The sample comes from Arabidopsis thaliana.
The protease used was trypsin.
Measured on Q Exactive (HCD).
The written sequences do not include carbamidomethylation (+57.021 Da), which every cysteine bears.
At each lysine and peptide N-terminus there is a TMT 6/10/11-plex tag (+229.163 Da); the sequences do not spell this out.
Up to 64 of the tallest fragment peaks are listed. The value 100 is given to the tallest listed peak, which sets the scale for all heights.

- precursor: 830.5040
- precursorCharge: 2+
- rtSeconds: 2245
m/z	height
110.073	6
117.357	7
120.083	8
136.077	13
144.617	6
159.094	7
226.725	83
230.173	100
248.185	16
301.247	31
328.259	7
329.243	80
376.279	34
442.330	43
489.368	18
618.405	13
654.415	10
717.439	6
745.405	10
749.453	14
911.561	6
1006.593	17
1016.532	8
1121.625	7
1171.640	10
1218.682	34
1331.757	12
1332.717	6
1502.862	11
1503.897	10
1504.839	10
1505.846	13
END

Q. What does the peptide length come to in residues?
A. It contains 11 residues.

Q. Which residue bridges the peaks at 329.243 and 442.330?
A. Observed 113.087, residue mass 113.084, matched to leucine or isoleucine (L/I).

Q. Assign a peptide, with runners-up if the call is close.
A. VLPDGSLMEIK [near certain]

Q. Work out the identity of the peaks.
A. intact tag 230.173, a1 301.247, b1 329.243, y1 376.279, b2 442.330, y2 489.368, y3 618.405, b4 654.415, y4 749.453, b7 911.561, y7 1006.593, y8 1121.625, b9 1171.640, y9 1218.682, y10 1331.757

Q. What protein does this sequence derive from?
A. Enoyl-[acyl-carrier-protein] reductase [NADH], chloroplastic (MOD1, Q9SLA8), residues 149 to 159; the same sequence is also encoded elsewhere (other genes: 1).

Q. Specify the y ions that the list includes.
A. y1, y2, y3, y4, y7, y8, y9 and y10.